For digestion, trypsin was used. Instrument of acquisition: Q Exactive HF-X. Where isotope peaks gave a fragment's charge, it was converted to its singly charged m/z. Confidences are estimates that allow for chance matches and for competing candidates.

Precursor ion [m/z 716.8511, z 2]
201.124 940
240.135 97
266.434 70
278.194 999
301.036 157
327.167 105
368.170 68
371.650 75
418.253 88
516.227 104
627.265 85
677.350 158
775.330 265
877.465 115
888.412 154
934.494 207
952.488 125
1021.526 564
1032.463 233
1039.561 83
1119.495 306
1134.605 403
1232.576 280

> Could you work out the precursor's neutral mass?
Take the m/z, subtract 1.00728, multiply what remains by 2, and you get 1431.688 Da.

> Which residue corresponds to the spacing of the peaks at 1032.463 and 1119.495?
The peaks are 87.032 apart, matching serine (S) with residue mass 87.032.

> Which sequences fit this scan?
TVLSGSIMQGT(+79.97)PR(+6.02) (99%)

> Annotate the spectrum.
278.194 [y2], 516.227 [y4], 775.330 [y6], 888.412 [y7], 1032.463 [y9], 1119.495 [y10], 1232.576 [y11], 201.124 [b2], 418.253 [y4-H3PO4], 627.265 [y5-NH3], 677.350 [y6-H3PO4], 877.465 [y8-H3PO4], 934.494 [y9-H3PO4], 1021.526 [y10-H3PO4], 1134.605 [y11-H3PO4]

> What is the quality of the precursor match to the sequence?
The computed m/z is 716.8517; the error is therefore -0.8 ppm.

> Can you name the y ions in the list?
y2, y4, y6, y7, y9, y10 and y11.

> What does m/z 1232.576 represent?
The peak at m/z 1232.576 is y11: the last 11 residues (LSGSIMQGTPR), charge 1+.

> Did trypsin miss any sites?
The peptide contains none.